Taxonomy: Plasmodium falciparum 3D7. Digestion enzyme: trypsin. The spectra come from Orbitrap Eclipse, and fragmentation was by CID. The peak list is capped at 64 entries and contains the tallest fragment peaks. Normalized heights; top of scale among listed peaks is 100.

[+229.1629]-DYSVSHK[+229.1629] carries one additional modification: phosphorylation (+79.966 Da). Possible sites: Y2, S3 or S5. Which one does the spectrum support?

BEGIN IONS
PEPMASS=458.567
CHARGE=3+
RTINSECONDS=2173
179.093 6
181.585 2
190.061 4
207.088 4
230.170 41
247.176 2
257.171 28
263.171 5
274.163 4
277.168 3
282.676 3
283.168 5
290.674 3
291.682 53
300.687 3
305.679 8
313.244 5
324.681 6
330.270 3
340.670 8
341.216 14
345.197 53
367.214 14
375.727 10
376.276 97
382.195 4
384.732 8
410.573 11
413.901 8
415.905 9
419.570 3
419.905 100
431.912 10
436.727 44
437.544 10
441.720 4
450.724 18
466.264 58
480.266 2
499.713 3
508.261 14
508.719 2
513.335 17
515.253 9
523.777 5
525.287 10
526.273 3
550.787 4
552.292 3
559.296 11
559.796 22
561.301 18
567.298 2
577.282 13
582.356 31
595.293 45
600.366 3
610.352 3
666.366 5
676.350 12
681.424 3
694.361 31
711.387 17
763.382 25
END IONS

y3²⁺ at 340.670, b3 at 595.293 and b4 at 694.361 will fit S5 but will not fit S3. S5 fits b2 at 508.261, b3 at 595.293 and b4 at 694.361; the alternative, Y2, fails to. S5 is the site: [+229.1629]-DYSVS[+79.9663]HK[+229.1629].

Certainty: secure, 99%
Ion assignments: 230.170 is cleaved tag, 257.171 is y2²⁺, 291.682 is y3-H3PO4²⁺, 340.670 is y3²⁺, 341.216 is y4-H3PO4²⁺, 345.197 is b1, 376.276 is y1, 384.732 is y5-H3PO4²⁺, 450.724 is b6-H3PO4²⁺, 466.264 is y6-H3PO4²⁺, 480.266 is a2, 499.713 is b6²⁺, 508.261 is b2, 513.335 is y2, 515.253 is y6²⁺, 567.298 is a3, 577.282 is b3-H2O, 582.356 is y3-H3PO4, 595.293 is b3, 666.366 is a4, 676.350 is b4-H2O, 681.424 is y4-H3PO4, 694.361 is b4, 763.382 is b5-H3PO4